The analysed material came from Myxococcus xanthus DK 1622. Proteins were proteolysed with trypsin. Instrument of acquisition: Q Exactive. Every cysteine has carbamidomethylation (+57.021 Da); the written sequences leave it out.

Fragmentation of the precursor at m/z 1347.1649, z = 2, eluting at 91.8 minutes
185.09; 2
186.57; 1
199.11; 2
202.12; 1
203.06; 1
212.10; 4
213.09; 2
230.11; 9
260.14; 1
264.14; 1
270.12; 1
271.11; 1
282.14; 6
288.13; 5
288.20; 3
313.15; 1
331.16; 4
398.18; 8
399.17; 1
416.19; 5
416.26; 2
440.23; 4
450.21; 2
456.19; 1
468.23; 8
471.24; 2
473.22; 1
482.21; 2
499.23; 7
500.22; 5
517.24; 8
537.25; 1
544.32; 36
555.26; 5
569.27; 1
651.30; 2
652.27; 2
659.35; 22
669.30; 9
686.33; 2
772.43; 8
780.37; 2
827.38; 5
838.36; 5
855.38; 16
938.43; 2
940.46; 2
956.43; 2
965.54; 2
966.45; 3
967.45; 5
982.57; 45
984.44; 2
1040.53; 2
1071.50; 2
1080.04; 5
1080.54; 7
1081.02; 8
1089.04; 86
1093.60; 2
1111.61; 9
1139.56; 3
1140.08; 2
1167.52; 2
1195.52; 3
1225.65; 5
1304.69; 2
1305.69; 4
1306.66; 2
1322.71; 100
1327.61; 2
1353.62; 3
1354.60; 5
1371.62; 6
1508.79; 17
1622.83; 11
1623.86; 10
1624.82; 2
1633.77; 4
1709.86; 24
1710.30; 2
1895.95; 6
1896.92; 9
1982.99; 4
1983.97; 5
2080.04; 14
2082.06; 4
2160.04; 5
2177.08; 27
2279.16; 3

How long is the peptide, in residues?
Residues: 22.

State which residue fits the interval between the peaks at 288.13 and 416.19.
The residue matching the gap of 128.06 is glutamine (Q), residue mass 128.06.

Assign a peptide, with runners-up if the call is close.
WTQTPPSWSNWPNEPLIDQQLR (confident, 99%)

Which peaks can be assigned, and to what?
internal PS = 185.09; internal TP = 199.11; internal TQ-CO = 202.12; internal PN = 212.10; internal TQ = 230.11; a(2) = 260.14; internal PPS-H2O = 264.14; b(2)-H2O = 270.12; internal PPS = 282.14; b(2) = 288.13; y(2) = 288.20; internal TQT-H2O = 313.15; internal TQT = 331.16; b(3)-H2O = 398.18; b(3)-NH3 = 399.17; b(3) = 416.19; y(3) = 416.26; internal PPSW = 468.23; b(4)-H2O = 499.23; b(4)-NH3 = 500.22; b(4) = 517.24; y(4) = 544.32; internal PPSWS = 555.26; y(5) = 659.35; internal PPSWSN = 669.30; y(6) = 772.43; b(7)-H2O = 780.37; y(8)-NH3 = 965.54; b(8)-H2O = 966.45; y(8) = 982.57; y(17)²⁺ = 1040.53; b(9) = 1071.50; y(18)-H2O²⁺ = 1080.04; y(18)-H2O²⁺+i = 1080.54; y(18)²⁺ = 1089.04; y(9)-H2O = 1093.60; y(9) = 1111.61; y(19)²⁺ = 1139.56; b(10)-H2O = 1167.52; y(10) = 1225.65; y(11)-H2O = 1304.69; y(11)-NH3 = 1305.69; y(11) = 1322.71; b(11)-NH3 = 1354.60; b(11) = 1371.62; y(12) = 1508.79; y(13) = 1622.83; y(14) = 1709.86; y(15) = 1895.95; y(17) = 2080.04; y(18)-NH3 = 2160.04; y(18) = 2177.08

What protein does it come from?
Uncharacterized protein (MXAN_6451, Q1CYE8), residues 179 to 200.

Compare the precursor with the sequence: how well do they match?
That is an error of +4.4 ppm, since the calculated m/z is 1347.1590.

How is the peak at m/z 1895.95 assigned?
The peak at m/z 1895.95 is assigned to y(15), which represents the last 15 residues (WSNWPNEPLIDQQLR), charge 1+.

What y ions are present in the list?
y2, y3, y4, y5, y6, y8, y9, y10, y11, y12, y13, y14, y15, y17, y18 and y19.